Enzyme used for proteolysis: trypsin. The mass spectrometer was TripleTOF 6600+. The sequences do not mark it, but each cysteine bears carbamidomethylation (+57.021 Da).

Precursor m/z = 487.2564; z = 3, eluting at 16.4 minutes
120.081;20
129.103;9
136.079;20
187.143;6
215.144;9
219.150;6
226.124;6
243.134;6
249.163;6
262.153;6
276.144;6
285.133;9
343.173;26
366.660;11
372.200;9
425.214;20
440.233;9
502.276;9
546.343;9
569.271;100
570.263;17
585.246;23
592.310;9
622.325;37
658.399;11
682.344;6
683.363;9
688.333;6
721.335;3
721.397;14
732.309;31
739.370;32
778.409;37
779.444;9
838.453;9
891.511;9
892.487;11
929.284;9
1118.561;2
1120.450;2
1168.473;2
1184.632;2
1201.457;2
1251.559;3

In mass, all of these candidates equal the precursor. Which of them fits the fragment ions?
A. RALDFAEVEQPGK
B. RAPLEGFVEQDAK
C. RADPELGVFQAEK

C: RADPELGVFQAEK.

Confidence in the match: confident, 99%
Annotation:
- b5, 569.271
- y5, 622.325
- y7, 778.409
- b7, 739.370
- b3, 343.173
- imm F, 120.081
- y6, 721.397
- y8, 891.511
- y1-H2O, 129.103
- b5^2, 285.133
- b4, 440.233
- b8, 838.453
- int EL, 243.134
- b6, 682.344
- b11, 1184.632